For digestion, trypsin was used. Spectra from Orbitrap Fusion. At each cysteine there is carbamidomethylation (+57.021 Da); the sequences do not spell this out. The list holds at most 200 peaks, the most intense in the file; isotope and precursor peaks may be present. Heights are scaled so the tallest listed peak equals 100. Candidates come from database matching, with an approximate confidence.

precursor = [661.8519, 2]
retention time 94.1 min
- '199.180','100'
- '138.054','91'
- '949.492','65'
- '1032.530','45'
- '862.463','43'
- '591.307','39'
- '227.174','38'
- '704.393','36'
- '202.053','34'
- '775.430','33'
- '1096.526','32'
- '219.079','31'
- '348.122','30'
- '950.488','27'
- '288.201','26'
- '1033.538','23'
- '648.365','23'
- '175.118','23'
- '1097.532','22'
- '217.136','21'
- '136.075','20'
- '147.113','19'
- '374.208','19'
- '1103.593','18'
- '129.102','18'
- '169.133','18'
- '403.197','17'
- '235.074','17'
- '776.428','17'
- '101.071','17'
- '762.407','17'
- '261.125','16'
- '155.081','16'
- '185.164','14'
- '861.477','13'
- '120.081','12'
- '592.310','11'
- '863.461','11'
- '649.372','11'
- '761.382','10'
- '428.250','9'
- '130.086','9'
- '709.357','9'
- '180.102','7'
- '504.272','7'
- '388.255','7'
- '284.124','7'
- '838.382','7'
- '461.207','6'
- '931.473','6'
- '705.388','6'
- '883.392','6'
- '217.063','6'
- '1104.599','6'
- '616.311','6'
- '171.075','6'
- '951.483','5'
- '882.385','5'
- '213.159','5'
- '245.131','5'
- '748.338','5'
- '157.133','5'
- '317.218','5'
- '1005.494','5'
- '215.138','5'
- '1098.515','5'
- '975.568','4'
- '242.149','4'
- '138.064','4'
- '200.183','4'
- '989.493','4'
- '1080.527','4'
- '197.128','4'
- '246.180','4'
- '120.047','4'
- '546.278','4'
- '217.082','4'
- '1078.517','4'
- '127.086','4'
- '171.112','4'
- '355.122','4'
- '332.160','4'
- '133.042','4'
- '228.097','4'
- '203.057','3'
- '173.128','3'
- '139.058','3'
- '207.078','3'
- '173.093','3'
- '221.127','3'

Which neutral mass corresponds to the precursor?
Subtract 1.00728 from the m/z and multiply the result by 2: 1321.689 Da.

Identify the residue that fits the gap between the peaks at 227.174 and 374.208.
Here the gap is 147.034, a match for methionine (M) with oxidation with its residue mass of 147.035.

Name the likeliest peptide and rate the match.
IIM(ox)SSALSSELR
How sure: 0.99

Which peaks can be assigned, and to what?
* 175.12 = y1
* 199.18 = a2
* 200.18 = a2 iso1
* 227.17 = b2
* 288.20 = y2
* 374.21 = b3
* 504.27 = y4
* 591.31 = y5
* 592.31 = y5 iso1
* 704.39 = y6
* 775.43 = y7
* 776.43 = y7 iso1
* 862.46 = y8
* 863.46 = y8 iso1
* 931.47 = y9-18
* 949.49 = y9
* 950.49 = y9 iso1
* 951.48 = y9 iso2
* 1032.53 = y10-64
* 1033.54 = y10-64 iso1
* 1078.52 = y10-18
* 1096.53 = y10
* 1097.53 = y10 iso1
Likely interfering peptide: AM(ox)ELVNPYAAVK, 2+, precursor 661.35. Ions: y1 147.11, b2 219.08, y2 246.18, y3 317.22, b3 348.12, y4 388.26, b4 461.21, y6 648.37, y7 762.41, y8 861.48